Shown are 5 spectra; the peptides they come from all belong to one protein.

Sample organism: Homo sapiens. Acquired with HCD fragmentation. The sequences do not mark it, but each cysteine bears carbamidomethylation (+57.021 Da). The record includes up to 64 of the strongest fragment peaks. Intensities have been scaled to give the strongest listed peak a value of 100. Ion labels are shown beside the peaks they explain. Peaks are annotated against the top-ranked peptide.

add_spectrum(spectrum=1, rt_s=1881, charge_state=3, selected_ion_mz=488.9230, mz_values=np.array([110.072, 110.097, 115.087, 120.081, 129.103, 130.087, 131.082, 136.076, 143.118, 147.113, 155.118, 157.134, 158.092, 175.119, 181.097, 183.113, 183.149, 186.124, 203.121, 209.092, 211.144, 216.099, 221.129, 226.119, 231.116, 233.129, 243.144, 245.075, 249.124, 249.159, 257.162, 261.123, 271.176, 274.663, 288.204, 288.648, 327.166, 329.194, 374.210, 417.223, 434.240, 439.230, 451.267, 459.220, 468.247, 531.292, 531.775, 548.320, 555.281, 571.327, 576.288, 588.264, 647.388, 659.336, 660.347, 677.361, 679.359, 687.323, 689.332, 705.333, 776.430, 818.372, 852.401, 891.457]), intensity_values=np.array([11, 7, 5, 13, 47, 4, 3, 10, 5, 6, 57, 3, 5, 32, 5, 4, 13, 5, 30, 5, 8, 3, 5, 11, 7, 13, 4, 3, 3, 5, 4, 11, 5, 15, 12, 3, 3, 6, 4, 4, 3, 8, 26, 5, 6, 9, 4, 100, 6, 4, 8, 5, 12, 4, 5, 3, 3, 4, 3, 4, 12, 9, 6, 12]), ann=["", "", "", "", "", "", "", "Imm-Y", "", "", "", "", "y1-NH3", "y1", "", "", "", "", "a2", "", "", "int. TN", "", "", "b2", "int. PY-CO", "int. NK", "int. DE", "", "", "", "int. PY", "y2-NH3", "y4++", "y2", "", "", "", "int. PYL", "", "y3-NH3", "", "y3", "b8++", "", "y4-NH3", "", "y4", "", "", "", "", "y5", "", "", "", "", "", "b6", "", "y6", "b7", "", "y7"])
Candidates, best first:
* VMTNKDEVPYLR - 0.99

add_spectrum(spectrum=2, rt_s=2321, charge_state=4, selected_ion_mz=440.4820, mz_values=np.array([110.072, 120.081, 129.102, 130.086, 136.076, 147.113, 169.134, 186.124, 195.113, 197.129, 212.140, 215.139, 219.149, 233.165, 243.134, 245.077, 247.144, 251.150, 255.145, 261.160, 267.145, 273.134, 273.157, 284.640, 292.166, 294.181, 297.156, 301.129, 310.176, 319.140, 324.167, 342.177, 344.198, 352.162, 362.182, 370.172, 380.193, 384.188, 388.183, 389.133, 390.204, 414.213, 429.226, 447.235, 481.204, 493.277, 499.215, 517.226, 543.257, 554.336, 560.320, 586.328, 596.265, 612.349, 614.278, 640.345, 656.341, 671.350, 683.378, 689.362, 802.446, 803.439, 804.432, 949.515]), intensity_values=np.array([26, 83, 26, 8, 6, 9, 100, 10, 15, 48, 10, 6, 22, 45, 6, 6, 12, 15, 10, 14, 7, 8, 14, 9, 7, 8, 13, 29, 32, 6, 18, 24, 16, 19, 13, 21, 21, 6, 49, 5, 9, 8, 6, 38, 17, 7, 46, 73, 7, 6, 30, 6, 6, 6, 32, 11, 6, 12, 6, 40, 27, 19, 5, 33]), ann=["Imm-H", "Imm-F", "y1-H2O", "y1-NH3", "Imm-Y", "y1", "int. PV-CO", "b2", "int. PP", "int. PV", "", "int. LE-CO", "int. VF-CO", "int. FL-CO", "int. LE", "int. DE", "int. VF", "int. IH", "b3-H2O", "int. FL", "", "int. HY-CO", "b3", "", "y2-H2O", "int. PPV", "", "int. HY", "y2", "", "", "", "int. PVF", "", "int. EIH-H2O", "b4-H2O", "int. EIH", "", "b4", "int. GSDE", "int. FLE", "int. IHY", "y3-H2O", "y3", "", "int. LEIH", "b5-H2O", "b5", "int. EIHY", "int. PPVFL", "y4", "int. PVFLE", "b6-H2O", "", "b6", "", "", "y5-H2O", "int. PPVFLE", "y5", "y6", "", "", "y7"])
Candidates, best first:
* KGSDEPPVFLEIHYK - 0.99

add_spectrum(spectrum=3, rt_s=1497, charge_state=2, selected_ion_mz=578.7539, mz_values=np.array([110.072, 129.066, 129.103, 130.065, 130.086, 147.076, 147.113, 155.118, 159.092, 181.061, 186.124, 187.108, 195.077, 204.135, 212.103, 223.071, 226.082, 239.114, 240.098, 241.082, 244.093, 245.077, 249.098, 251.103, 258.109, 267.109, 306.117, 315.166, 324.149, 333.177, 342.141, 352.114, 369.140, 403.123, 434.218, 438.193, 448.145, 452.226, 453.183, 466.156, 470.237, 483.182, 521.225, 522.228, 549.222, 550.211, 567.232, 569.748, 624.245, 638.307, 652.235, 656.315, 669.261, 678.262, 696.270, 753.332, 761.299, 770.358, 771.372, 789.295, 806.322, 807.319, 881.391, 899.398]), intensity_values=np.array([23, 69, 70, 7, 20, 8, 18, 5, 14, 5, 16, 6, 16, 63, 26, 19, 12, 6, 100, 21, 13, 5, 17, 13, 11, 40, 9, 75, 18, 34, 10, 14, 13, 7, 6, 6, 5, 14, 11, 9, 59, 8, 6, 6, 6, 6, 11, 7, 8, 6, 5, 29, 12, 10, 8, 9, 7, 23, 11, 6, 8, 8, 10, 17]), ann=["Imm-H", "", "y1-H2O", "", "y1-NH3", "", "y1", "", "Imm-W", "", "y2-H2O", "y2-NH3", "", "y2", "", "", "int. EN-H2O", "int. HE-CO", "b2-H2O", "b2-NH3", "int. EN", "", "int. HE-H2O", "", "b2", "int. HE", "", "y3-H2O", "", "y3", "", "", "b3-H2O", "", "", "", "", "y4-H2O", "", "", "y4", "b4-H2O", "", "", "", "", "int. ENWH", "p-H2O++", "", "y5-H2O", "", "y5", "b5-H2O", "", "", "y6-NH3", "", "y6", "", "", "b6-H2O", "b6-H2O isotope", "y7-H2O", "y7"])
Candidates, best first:
* EQENWHEGK - 0.99

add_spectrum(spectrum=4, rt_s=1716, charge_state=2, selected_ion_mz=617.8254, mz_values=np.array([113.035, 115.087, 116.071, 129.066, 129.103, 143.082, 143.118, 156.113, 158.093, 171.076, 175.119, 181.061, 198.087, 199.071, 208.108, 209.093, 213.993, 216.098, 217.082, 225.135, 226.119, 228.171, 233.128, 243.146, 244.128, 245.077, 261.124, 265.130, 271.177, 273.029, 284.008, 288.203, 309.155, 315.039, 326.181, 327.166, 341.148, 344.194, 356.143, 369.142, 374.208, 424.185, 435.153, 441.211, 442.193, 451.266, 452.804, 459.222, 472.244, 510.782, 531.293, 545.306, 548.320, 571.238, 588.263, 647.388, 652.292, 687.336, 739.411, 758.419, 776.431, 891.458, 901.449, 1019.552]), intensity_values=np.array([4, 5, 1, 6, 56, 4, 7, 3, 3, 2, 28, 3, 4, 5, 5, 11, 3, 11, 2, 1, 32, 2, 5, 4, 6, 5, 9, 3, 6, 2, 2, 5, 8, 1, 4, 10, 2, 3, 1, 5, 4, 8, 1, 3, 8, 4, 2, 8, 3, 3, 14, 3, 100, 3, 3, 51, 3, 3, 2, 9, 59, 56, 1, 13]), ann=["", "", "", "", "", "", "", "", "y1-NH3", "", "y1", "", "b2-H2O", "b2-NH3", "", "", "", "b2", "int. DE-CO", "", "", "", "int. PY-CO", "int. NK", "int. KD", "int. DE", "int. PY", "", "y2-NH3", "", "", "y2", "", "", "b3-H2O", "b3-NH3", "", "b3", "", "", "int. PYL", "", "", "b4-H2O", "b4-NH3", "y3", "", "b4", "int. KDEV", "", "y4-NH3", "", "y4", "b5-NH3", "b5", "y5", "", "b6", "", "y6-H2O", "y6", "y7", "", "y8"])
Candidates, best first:
* TNKDEVPYLR - 0.99

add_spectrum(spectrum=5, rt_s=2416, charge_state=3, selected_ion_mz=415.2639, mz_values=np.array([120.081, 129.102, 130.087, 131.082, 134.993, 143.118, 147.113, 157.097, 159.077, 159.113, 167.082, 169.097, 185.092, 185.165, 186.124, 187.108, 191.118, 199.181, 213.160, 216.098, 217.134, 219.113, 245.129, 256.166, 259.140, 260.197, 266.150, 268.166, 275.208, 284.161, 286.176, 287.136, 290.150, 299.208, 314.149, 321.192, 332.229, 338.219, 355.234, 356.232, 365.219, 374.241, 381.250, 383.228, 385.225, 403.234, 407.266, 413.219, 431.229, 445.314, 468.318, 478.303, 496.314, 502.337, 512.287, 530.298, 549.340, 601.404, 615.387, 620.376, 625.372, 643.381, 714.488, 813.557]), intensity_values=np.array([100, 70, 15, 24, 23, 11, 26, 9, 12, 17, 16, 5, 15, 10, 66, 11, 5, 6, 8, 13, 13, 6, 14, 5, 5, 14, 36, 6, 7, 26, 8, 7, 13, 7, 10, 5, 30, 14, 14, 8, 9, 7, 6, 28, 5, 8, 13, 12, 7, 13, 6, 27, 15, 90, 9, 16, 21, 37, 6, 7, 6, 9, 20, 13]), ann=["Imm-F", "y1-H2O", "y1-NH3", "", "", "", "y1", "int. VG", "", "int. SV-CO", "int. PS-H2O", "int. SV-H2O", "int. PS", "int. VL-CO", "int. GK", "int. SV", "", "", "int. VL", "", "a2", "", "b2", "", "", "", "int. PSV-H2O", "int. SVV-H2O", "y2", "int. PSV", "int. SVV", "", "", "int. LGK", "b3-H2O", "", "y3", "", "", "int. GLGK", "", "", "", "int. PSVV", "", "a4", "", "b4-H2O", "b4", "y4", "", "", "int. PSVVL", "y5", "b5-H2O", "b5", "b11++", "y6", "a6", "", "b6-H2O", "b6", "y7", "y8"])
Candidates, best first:
* FPSVVLVGLGKK - 0.99

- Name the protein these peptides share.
  Cytosol aminopeptidase (LAP3, P28838).

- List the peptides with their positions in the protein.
  FPSVVLVGLGKK (93-104), EQENWHEGK (110-118), KGSDEPPVFLEIHYK (253-267), VMTNKDEVPYLR (485-496), TNKDEVPYLR (487-496).

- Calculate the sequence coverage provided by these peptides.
  The covered part amounts to 48 of 519 residues (9%).